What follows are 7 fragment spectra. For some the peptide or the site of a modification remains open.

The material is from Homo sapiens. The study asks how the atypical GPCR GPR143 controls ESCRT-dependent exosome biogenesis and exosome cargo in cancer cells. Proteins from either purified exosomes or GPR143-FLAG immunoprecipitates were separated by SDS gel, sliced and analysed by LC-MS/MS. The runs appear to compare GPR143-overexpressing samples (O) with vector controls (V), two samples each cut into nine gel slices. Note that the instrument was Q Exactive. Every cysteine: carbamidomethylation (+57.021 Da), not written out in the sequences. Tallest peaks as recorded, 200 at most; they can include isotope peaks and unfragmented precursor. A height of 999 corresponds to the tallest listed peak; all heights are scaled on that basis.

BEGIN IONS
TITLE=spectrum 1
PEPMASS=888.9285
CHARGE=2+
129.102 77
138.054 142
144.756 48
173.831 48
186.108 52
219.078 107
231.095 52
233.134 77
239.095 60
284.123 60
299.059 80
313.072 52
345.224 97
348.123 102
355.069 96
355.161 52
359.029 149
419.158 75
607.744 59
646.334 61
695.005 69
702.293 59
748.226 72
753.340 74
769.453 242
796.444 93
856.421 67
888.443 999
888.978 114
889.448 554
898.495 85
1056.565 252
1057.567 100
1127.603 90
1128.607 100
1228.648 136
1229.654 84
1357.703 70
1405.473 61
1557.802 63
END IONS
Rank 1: AM(ox)EAETASAEPEVVLGR with an M+1 precursor
ID confidence: 0.99
Intensity explained: 36%
Labelled peaks:
* 219.078 = b2
* 231.095 = int ET
* 284.123 = b3-CH4SO
* 345.224 = y3
* 348.123 = b3
* 355.161 = b4-CH4SO
* 419.158 = b4
* 769.453 = y7
* 856.421 = precursor-CH4SO^2+
* 898.495 = y8
* 1056.565 = y10
* 1057.567 = y10 iso1
* 1127.603 = y11
* 1128.607 = y11 iso1
* 1228.648 = y12
* 1229.654 = y12 iso1
* 1357.703 = y13

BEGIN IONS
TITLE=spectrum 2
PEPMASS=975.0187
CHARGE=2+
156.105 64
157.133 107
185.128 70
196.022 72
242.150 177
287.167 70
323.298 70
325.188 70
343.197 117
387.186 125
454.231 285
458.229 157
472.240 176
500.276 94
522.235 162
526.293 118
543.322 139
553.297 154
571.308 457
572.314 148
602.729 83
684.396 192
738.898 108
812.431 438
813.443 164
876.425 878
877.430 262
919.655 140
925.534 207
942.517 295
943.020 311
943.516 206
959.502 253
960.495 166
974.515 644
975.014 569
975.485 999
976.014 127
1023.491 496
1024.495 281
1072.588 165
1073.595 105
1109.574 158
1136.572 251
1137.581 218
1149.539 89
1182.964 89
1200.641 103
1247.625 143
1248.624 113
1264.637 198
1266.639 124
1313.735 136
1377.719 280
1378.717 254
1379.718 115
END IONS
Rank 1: ALGTEVIQLFPEKGNM(ox)GK with an M+1 precursor
ID confidence: 0.99
Intensity explained: 78%
Labelled peaks:
* 157.133 = a2
* 185.128 = b2
* 242.150 = b3
* 287.167 = y3-CH4SO
* 325.188 = b4-H2O
* 343.197 = b4
* 387.186 = int GTEV
* 454.231 = b5-H2O
* 458.229 = y5-CH4SO
* 472.240 = b5
* 522.235 = y5
* 553.297 = b6-H2O
* 571.308 = b6
* 572.314 = b6 iso1
* 684.396 = b7
* 738.898 = y13^2+
* 812.431 = y8-CH4SO
* 813.443 = y8-CH4SO iso1
* 876.425 = y8
* 877.430 = y8 iso1
* 925.534 = b9
* 942.517 = precursor-CH4SO^2+
* 943.020 = precursor-CH4SO^2+ iso1
* 943.516 = precursor-CH4SO^2+ iso2
* 959.502 = y9-CH4SO
* 960.495 = y9-CH4SO iso1
* 974.515 = precursor^2+
* 975.014 = precursor^2+ iso1
* 1023.491 = y9
* 1024.495 = y9 iso1
* 1072.588 = y10-CH4SO
* 1073.595 = y10-CH4SO iso1
* 1136.572 = y10
* 1137.581 = y10 iso1
* 1200.641 = y11-CH4SO
* 1264.637 = y11
* 1313.735 = y12-CH4SO
* 1377.719 = y12
* 1378.717 = y12 iso1
* 1379.718 = y12 iso2

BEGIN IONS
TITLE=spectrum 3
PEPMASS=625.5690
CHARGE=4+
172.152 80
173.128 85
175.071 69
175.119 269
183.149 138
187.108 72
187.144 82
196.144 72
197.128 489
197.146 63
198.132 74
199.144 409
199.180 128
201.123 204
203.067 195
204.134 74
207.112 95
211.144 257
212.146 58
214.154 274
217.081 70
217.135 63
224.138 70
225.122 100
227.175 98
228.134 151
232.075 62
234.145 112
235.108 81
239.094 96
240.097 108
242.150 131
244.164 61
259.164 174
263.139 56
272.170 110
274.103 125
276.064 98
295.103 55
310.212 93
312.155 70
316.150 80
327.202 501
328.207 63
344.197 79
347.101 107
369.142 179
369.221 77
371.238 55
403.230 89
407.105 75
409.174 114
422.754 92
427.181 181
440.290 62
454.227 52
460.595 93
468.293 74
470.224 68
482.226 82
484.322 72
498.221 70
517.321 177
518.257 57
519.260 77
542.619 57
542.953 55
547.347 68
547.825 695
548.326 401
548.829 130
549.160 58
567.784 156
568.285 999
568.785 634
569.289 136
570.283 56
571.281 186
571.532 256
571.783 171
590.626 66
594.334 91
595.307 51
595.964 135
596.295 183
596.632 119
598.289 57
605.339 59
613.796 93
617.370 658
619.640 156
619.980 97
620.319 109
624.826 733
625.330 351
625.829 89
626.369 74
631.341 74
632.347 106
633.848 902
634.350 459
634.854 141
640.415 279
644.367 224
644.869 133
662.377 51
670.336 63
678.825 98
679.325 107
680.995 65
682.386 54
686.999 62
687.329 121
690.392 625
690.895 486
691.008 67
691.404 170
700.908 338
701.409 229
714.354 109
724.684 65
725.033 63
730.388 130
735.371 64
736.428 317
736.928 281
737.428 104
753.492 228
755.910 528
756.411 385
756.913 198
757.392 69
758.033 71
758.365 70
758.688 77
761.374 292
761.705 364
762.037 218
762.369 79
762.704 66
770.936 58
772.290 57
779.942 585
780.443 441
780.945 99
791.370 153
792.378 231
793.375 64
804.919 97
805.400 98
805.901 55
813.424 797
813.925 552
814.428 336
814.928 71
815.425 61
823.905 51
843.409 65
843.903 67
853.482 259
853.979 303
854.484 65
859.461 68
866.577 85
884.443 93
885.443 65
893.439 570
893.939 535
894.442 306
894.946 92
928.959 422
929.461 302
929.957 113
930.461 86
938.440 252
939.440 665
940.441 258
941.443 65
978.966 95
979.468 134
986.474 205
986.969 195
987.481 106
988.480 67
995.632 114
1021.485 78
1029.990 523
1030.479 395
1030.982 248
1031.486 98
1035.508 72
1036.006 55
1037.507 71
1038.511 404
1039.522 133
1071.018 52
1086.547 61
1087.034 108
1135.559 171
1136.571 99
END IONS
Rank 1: VVQLSDACDMLGDHIVLDSVRR with an M+1 precursor
ID confidence: 0.99
Intensity explained: 42%
Labelled peaks:
* 175.119 = y1
* 199.144 = b2
* 259.164 = y4^2+
* 274.103 = int SDA
* 316.150 = int LSD
* 327.202 = b3
* 328.207 = b3 iso1
* 347.101 = int DAC
* 407.105 = int CDM
* 422.754 = y7^2+
* 440.290 = b4
* 460.595 = y12^3+
* 517.321 = y4
* 542.619 = y14^3+
* 542.953 = y14^3+ iso1
* 547.825 = y9^2+
* 548.326 = y9^2+ iso1
* 548.829 = y9^2+ iso2
* 595.964 = y15^3+
* 596.295 = y15^3+ iso1
* 596.632 = y15^3+ iso2
* 605.339 = y10^2+
* 619.640 = y16^3+
* 619.980 = y16^3+ iso1
* 620.319 = y16^3+ iso2
* 632.347 = y5
* 633.848 = y11^2+
* 634.350 = y11^2+ iso1
* 634.854 = y11^2+ iso2
* 686.999 = y18^3+
* 687.329 = y18^3+ iso1
* 690.392 = y12^2+
* 690.895 = y12^2+ iso1
* 691.404 = y12^2+ iso2
* 724.684 = y19^3+
* 755.910 = y13^2+
* 756.411 = y13^2+ iso1
* 756.913 = y13^2+ iso2
* 804.919 = y14-NH3^2+
* 813.424 = y14^2+
* 813.925 = y14^2+ iso1
* 814.428 = y14^2+ iso2
* 814.928 = y14^2+ iso3
* 884.443 = y15-H2O^2+
* 893.439 = y15^2+
* 893.939 = y15^2+ iso1
* 894.442 = y15^2+ iso2
* 894.946 = y15^2+ iso3
* 928.959 = y16^2+
* 929.461 = y16^2+ iso1
* 929.957 = y16^2+ iso2
* 930.461 = y16^2+ iso3
* 986.474 = y17^2+
* 986.969 = y17^2+ iso1
* 987.481 = y17^2+ iso2
* 1029.990 = y18^2+
* 1030.479 = y18^2+ iso1
* 1030.982 = y18^2+ iso2
* 1031.486 = y18^2+ iso3

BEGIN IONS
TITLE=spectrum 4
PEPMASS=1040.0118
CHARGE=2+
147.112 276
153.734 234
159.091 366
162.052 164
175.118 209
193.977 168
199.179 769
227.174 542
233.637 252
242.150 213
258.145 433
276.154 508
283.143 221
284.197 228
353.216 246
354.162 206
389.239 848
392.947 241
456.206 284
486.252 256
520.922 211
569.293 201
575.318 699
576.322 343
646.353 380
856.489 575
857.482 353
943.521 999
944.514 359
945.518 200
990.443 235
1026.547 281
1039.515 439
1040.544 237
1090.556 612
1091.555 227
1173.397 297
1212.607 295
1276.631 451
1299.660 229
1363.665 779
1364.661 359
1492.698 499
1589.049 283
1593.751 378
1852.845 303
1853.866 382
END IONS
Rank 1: ILGSDTESWM(ox)SPLAWLEK
ID confidence: 0.99
Intensity explained: 76%
Labelled peaks:
* 147.112 = y1
* 159.091 = immonium W
* 199.179 = a2
* 227.174 = b2
* 258.145 = y2-H2O
* 276.154 = y2
* 284.197 = b3
* 353.216 = b4-H2O
* 389.239 = y3
* 486.252 = b5
* 569.293 = b6-H2O
* 575.318 = y4
* 576.322 = y4 iso1
* 646.353 = y5
* 856.489 = y7
* 857.482 = y7 iso1
* 943.521 = y8
* 944.514 = y8 iso1
* 945.518 = y8 iso2
* 1026.547 = y9-CH4SO
* 1090.556 = y9
* 1091.555 = y9 iso1
* 1276.631 = y10
* 1299.660 = y11-CH4SO
* 1363.665 = y11
* 1364.661 = y11 iso1
* 1492.698 = y12
* 1593.751 = y13
* 1852.845 = y16
* 1853.866 = y16 iso1

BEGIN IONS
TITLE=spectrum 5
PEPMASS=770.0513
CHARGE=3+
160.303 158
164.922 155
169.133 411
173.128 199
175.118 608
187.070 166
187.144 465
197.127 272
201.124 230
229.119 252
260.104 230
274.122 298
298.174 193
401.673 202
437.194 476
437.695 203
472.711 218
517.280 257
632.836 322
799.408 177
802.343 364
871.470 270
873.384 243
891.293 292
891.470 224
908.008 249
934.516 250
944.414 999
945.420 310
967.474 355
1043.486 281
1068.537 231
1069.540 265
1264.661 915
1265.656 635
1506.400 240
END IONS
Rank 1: unidentified

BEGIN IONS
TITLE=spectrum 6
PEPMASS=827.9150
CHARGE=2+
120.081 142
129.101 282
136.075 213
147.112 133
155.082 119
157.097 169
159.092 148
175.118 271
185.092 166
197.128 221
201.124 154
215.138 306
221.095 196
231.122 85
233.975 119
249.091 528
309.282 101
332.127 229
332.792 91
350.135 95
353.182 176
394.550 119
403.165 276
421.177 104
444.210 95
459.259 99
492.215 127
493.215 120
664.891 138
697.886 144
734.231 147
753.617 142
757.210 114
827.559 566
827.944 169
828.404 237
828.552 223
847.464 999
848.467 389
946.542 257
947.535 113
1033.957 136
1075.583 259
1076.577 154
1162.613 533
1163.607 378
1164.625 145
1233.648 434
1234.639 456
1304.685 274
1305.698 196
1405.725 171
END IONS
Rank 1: M(ox)TTAASEVPSFLVER with an M+1 precursor
ID confidence: 0.99
Intensity explained: 61%
Labelled peaks:
* 120.081 = immonium F
* 175.118 = y1
* 185.092 = b2-CH4SO
* 197.128 = int VP
* 221.095 = a2
* 249.091 = b2
* 332.127 = b3-H2O
* 350.135 = b3
* 403.165 = b4-H2O
* 421.177 = b4
* 492.215 = b5
* 847.464 = y7
* 848.467 = y7 iso1
* 946.542 = y8
* 947.535 = y8 iso1
* 1075.583 = y9
* 1076.577 = y9 iso1
* 1162.613 = y10
* 1163.607 = y10 iso1
* 1164.625 = y10 iso2
* 1233.648 = y11
* 1234.639 = y11 iso1
* 1304.685 = y12
* 1305.698 = y12 iso1
* 1405.725 = y13

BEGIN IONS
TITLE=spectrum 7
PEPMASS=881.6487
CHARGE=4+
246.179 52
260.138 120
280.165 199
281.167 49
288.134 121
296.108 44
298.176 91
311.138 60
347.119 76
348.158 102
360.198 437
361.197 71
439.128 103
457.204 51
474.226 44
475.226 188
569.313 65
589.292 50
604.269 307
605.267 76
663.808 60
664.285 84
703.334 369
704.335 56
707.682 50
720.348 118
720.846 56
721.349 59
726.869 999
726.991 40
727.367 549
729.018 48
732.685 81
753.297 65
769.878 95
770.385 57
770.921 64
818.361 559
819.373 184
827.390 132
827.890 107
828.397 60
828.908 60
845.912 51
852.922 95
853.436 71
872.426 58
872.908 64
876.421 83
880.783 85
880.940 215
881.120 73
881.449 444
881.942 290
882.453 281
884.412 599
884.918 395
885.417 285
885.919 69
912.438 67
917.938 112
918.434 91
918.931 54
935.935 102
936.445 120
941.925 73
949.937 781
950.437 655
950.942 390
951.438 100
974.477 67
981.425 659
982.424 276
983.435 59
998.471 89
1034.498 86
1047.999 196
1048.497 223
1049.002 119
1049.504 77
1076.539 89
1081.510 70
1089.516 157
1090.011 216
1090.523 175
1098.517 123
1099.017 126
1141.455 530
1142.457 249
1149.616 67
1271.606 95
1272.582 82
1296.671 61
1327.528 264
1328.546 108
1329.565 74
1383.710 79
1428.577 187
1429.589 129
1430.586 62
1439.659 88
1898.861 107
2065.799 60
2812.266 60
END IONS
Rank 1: SM(ox)LLNYQHHWIVDNMPVTWCYDVEDGQR with an M+1 precursor
ID confidence: 0.99
Intensity explained: 68%
Labelled peaks:
* 260.138 = int TW-CO
* 280.165 = int PVT-H2O
* 281.167 = int PVT-H2O iso1
* 288.134 = int TW
* 298.176 = int PVT
* 347.119 = int WC
* 348.158 = b3
* 360.198 = y3
* 361.197 = y3 iso1
* 439.128 = int CYD
* 475.226 = y4
* 604.269 = y5
* 605.267 = y5 iso1
* 663.808 = b10^2+
* 703.334 = y6
* 704.335 = y6 iso1
* 720.348 = b11^2+
* 720.846 = b11^2+ iso1
* 721.349 = b11^2+ iso2
* 732.685 = b18^3+
* 769.878 = b12^2+
* 770.385 = b12^2+ iso1
* 818.361 = y7
* 819.373 = y7 iso1
* 827.390 = b13^2+
* 827.890 = b13^2+ iso1
* 828.397 = b13^2+ iso2
* 828.908 = b13^2+ iso3
* 884.412 = b14^2+
* 884.918 = b14^2+ iso1
* 885.417 = b14^2+ iso2
* 885.919 = b14^2+ iso3
* 949.937 = b15^2+
* 950.437 = b15^2+ iso1
* 950.942 = b15^2+ iso2
* 951.438 = b15^2+ iso3
* 981.425 = y8
* 982.424 = y8 iso1
* 983.435 = y8 iso2
* 998.471 = b16^2+
* 1047.999 = b17^2+
* 1048.497 = b17^2+ iso1
* 1049.002 = b17^2+ iso2
* 1049.504 = b17^2+ iso3
* 1076.539 = b9-CH4SO
* 1089.516 = b18-H2O^2+
* 1090.011 = b18-H2O^2+ iso1
* 1090.523 = b18-H2O^2+ iso2
* 1098.517 = b18^2+
* 1099.017 = b18^2+ iso1
* 1141.455 = y9
* 1142.457 = y9 iso1
* 1327.528 = y10
* 1328.546 = y10 iso1
* 1329.565 = y10 iso2
* 1428.577 = y11
* 1429.589 = y11 iso1
* 1430.586 = y11 iso2
* 1898.861 = b15